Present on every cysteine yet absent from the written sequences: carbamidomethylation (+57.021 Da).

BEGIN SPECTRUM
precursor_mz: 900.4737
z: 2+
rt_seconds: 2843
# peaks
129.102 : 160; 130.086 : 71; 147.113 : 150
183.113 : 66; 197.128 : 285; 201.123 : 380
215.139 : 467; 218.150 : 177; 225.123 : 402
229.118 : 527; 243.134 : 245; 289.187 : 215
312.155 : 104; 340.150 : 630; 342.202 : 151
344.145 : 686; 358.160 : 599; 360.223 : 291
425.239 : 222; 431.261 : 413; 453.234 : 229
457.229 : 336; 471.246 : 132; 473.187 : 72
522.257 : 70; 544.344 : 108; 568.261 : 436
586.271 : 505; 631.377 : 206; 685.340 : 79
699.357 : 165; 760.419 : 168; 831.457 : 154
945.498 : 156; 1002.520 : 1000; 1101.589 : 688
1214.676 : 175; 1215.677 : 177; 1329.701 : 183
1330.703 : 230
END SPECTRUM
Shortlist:
  ELDLDIVGNAESIAAAAK [almost certain]
Chemical formula: C77H130N20O29
Calculated monoisotopic mass: 1798.9313 Da
Share of listed intensity explained: 92%
Cleavages seen: 16 of 17
From protein: Methyl-coenzyme M reductase I subunit beta (mcrB, O27236)
Protein positions: 73-90
Species: Methanothermobacter thermautotrophicus
Neutral mass: 1798.933 Da
Residues the ladder does not order: E1-L2
Identified fragments: 129.10 -> y1-H2O, 130.09 -> y1-NH3, 147.11 -> y1, 201.12 -> y2-NH3, 215.14 -> a2, 218.15 -> y2, 225.12 -> b2-H2O, 229.12 -> int. LD, 243.13 -> b2, 289.19 -> y3, 340.15 -> b3-H2O, 342.20 -> int. LDL, 344.15 -> int. DLD, 358.16 -> b3, 360.22 -> y4, 431.26 -> y5, 453.23 -> b4-H2O, 457.23 -> int. LDLD, 471.25 -> b4, 544.34 -> y6, 568.26 -> b5-H2O, 586.27 -> b5, 631.38 -> y7, 699.36 -> b6, 760.42 -> y8, 831.46 -> y9, 945.50 -> y10, 1002.52 -> y11, 1101.59 -> y12, 1214.68 -> y13, 1215.68 -> y13+i, 1329.70 -> y14, 1330.70 -> y14+i

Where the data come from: Conditions of this sample: organism: SEM1b microbial consortium (Ruminiclostridium thermocellum, Coprothermobacter proteolyticus, Methanothermobacter thermautotrophicus and others); material: cells from culture; medium: spruce cellulose medium; time: 13 h. Digested with trypsin. Precursors were fragmented using HCD; instrument: Q Exactive.